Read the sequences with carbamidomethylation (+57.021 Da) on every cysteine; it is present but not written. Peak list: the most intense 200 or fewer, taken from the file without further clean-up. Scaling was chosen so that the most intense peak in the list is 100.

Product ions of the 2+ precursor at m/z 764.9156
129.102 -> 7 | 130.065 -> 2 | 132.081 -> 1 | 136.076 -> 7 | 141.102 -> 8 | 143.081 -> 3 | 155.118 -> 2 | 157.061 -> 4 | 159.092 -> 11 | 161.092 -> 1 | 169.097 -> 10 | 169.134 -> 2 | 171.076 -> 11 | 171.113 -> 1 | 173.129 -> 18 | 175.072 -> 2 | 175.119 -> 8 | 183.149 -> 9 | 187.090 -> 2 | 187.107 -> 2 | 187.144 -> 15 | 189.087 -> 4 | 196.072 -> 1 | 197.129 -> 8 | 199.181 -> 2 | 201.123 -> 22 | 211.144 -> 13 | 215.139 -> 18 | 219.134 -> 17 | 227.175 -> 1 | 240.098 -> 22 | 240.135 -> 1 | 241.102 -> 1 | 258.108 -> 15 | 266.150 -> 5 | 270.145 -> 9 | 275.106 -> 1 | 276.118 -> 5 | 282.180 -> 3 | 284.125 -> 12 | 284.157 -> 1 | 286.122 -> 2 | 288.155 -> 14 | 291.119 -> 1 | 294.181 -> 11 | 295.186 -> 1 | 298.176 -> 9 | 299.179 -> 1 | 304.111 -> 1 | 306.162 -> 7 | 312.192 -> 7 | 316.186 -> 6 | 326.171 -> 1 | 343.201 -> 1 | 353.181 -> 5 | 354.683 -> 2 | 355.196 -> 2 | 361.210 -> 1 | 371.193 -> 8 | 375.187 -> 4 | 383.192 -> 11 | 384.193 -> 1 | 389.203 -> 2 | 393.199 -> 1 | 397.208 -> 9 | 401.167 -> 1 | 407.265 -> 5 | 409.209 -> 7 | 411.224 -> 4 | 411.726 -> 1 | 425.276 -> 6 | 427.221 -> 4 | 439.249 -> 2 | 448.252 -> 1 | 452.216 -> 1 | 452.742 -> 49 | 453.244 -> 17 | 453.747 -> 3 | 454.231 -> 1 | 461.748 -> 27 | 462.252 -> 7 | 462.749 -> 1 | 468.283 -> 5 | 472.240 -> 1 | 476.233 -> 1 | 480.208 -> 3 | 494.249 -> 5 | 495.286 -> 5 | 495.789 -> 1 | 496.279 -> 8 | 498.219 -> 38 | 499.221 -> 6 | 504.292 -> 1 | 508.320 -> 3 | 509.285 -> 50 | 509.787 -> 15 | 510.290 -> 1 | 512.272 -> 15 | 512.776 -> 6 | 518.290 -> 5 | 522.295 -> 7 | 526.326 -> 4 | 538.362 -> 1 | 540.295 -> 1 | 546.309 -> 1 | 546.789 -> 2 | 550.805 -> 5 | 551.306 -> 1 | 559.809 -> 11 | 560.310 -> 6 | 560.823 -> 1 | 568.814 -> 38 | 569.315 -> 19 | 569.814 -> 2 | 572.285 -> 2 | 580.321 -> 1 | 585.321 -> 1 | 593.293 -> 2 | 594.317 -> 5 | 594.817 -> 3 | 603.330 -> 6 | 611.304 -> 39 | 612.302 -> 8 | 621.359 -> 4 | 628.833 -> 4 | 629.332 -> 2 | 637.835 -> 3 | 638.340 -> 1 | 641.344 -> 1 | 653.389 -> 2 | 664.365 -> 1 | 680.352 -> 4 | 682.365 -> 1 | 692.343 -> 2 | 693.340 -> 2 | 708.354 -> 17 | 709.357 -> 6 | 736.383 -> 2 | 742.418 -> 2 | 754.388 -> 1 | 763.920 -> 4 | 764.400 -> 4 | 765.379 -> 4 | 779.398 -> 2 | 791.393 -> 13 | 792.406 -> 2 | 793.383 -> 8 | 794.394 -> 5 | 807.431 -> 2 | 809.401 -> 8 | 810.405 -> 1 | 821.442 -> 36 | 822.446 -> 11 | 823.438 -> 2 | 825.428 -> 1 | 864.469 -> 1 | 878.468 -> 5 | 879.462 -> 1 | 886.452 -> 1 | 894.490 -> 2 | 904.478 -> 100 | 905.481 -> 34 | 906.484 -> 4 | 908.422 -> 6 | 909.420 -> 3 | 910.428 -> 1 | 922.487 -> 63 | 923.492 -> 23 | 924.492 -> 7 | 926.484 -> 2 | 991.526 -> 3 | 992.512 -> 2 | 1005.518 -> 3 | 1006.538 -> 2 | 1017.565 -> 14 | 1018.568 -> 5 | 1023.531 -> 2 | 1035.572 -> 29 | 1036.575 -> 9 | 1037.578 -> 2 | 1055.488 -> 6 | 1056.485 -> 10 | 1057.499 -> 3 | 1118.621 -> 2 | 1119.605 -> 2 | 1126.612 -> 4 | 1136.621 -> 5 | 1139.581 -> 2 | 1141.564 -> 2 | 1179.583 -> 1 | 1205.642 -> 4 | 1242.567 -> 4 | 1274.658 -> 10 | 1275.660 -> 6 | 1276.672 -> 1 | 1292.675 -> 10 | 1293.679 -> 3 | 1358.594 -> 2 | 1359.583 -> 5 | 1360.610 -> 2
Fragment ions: [(219.13, "y_2"), (393.20, "y_4"), (494.25, "y_5"), (211.14, "b_2"), (282.18, "b_3"), (397.21, "b_4"), (496.28, "b_5"), (611.30, "b_6"), (708.35, "b_7"), (821.44, "b_8"), (922.49, "b_9"), (1035.57, "b_10"), (1136.62, "b_11"), (201.12, "y_2-H2O"), (288.16, "y_3-H2O"), (375.19, "y_4-H2O"), (476.23, "y_5-H2O"), (593.29, "b_6-H2O"), (904.48, "b_9-H2O"), (1017.57, "b_10-H2O"), (1205.64, "b_12-H2O"), (1292.68, "b_13-H2O"), (183.15, "a_2"), (468.28, "a_5"), (894.49, "a_9"), (258.11, "internal TSS-H2O"), (276.12, "internal TSS"), (284.13, "internal PAD"), (294.18, "internal PLT-H2O"), (298.18, "internal TIT-H2O"), (312.19, "internal PLT"), (316.19, "internal TIT"), (326.17, "internal DPL"), (383.19, "internal PADV"), (389.20, "internal ITSS"), (401.17, "internal ADVD"), (425.28, "internal PLTI"), (427.22, "internal DPLT"), (498.22, "internal PADVD"), (526.33, "internal PLTIT"), (295.19, "internal PLT-H2O isotope"), (299.18, "internal TIT-H2O isotope"), (384.19, "internal PADV isotope"), (499.22, "internal PADVD isotope"), (612.30, "b_6 isotope"), (709.36, "b_7 isotope"), (822.45, "b_8 isotope"), (905.48, "b_9-H2O isotope"), (906.48, "b_9-H2O 2nd isotope"), (923.49, "b_9 isotope"), (924.49, "b_9 2nd isotope"), (1018.57, "b_10-H2O isotope"), (1036.58, "b_10 isotope"), (1037.58, "b_10 2nd isotope"), (1293.68, "b_13-H2O isotope")]
Putative IDs:
1) IPADVDPLTITSSLS (98%)
Mods: none | Theoretical neutral mass: 1527.8032 Da | Precursor mass error: +8.8 ppm | Backbone bonds with an ion: 11 of 14 | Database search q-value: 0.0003 | Protein match: Alpha-crystallin B chain (CRYAB, P02511) | Location: 124-138 | Species: Homo sapiens | Precursor neutral mass: 1527.817 Da | Cleavage: one end was not made by the enzyme | Stretches of unproven order: I1-P2, L14-S15

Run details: The specimen is from Homo sapiens. Sample details: material: lens fiber cells; extract: urea-insoluble fraction; lens region: cortex. Protease for the digest: trypsin. MS2 spectra: HCD, acquired on Q Exactive.